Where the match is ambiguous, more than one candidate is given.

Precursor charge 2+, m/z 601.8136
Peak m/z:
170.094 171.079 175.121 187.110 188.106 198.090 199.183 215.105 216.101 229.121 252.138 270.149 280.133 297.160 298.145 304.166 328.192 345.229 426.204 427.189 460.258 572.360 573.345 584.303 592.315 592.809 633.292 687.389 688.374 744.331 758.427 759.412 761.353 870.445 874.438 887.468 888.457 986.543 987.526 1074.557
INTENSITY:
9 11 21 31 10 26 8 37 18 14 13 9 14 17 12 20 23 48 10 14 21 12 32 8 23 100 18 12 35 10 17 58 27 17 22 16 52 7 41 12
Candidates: {"DVLLQVDDER isolated at M+1": "90%", "TNLADDIRER": "5%"}
Mods: none | Share of listed intensity explained: 28% | Precursor neutral mass: 1201.613 Da (M+1 peak)
Peak assignments, assuming the first:
175.121 y1
304.166 y2
633.292 y5
761.353 y6
874.438 y7
987.526 y8
215.105 b2
328.192 b3
744.331 y6-NH3
187.110 a2

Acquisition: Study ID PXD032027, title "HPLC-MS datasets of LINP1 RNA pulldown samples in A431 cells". Sample organism: Homo sapiens. Conditions of this sample: strain: A431; extract: RNA pulldown, in-gel tryptic digest. Proteins were digested with trypsin. For these measurements the instrument was Orbitrap Fusion and fragmentation was done by HCD.